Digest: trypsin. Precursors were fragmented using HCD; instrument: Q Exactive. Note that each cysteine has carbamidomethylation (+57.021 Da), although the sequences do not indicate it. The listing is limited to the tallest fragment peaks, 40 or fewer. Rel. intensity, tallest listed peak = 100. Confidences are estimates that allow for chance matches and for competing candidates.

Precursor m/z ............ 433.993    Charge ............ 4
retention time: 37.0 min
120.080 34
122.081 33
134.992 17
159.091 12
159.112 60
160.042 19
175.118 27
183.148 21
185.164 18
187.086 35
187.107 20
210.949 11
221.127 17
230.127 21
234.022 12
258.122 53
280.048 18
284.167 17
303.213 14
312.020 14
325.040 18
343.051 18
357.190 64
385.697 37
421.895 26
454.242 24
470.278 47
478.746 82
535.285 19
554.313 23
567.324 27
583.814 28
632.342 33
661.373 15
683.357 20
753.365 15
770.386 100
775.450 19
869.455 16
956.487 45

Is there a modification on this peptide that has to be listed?
Modifications to report: none.

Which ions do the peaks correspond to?
175.118 -> y1; 303.213 -> y2; 554.313 -> y4; 683.357 -> y5; 770.386 -> y6; 385.697 -> y6^2; 869.455 -> y7; 956.487 -> y8; 478.746 -> y8^2; 535.285 -> y9^2; 583.814 -> y10^2; 632.342 -> y11^2; 421.895 -> y11^3; 258.122 -> b2; 357.190 -> b3; 470.278 -> b4; 567.324 -> b5; 753.365 -> y6-NH3; 230.127 -> a2; 159.112 -> int(SV-CO); 187.107 -> int(SV); 159.091 -> immonium W

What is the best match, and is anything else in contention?
1) AWVIPPISVSENHKR | 0.99

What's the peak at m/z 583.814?
Peak at m/z 583.814, assigned y10^2: the last 10 residues (PISVSENHKR), charge 2+.

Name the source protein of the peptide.
Cadherin-15 (CDH15, P55291), residues 46 to 60.

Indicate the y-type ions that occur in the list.
y1, y2, y4, y5, y6, y7, y8, y9, y10 and y11.

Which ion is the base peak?
The ion at m/z 770.386 is y6, corresponding to the last 6 residues (SENHKR), charge 1+.